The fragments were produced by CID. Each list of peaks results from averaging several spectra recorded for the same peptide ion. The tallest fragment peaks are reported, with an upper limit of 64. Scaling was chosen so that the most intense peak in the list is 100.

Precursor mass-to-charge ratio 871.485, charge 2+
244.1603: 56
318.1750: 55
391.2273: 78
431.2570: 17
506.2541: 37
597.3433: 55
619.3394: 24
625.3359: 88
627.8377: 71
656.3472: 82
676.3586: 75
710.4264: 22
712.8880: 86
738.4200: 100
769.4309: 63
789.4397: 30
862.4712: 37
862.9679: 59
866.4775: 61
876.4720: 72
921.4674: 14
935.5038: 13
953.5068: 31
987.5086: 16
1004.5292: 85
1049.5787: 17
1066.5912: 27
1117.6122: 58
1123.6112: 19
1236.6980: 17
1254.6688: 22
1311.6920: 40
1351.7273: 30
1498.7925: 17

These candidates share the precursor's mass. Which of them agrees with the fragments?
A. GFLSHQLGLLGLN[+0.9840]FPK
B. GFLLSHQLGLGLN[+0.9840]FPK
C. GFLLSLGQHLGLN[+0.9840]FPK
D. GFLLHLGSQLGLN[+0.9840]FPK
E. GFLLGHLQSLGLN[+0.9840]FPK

The answer is E, GFLLGHLQSLGLN[+0.9840]FPK. The number of matched b and y ions is 15 for A, 18 for B, 18 for C, 20 for D and 26 for E.

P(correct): 0.99
Assigned peaks: y2 (244.1603) | b3 (318.1750) | y3 (391.2273) | b4 (431.2570) | y4 (506.2541) | a6 (597.3433) | y5 (619.3394) | b6 (625.3359) | y11(2+) (627.8377) | y12(2+) (656.3472) | y6 (676.3586) | a7 (710.4264) | y13(2+) (712.8880) | b7 (738.4200) | y14(2+) (769.4309) | y7 (789.4397) | precursor-H2O(2+) (862.4712) | precursor-NH3(2+) (862.9679) | b8 (866.4775) | y8 (876.4720) | b9-H2O (935.5038) | b9 (953.5068) | y9-NH3 (987.5086) | y9 (1004.5292) | b10 (1066.5912) | y10 (1117.6122) | b11 (1123.6112) | b12 (1236.6980) | y11 (1254.6688) | y12 (1311.6920) | b13 (1351.7273) | b14 (1498.7925)